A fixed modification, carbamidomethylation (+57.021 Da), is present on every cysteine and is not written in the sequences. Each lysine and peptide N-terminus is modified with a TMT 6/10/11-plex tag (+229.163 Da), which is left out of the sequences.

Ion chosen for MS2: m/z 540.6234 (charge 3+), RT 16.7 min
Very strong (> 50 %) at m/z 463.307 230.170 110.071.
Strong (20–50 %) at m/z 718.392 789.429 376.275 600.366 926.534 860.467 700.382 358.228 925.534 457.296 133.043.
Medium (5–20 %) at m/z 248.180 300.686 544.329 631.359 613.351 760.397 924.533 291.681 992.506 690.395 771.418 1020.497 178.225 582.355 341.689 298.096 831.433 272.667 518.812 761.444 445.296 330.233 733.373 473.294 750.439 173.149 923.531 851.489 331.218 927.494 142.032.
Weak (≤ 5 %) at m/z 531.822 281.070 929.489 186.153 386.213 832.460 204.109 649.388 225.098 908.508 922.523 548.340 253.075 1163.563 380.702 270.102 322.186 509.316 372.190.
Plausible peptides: {"QVSSSAACHSK": 0.99}
Molecular formula: C61[13C]8H116N18[15N]2O22S
Monoisotopic mass: 1618.8503 Da
From protein: Protein arginine N-methyltransferase 7 (Prmt7, Q5U4E8)
Position in protein: 255-265
Observed mass: 1618.848 Da
Assigned peaks: y2 (463.31), intact tag (230.17), imm H (110.07), b5 (718.39), b6 (789.43), y1 (376.28), y3 (600.37), b7 (860.47), b5-18 (700.38), b1 (358.23), b2 (457.30), imm C(cam) (133.04), y3^2 (300.69), b3 (544.33), b4 (631.36), b4-18 (613.35), y4 (760.40), y3-18^2 (291.68), a8 (992.51), a5 (690.40), b6-18 (771.42), b8 (1020.50), y3-18 (582.36), internal CH (298.10), y5 (831.43), y2-18 (445.30), a1 (330.23), internal HS (225.10), y9 (1163.56), y4^2 (380.70), internal CH-28 (270.10), y4-17^2 (372.19)

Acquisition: The sample derives from Rattus norvegicus. Proteolysis was carried out with trypsin. These are HCD spectra acquired on Q Exactive.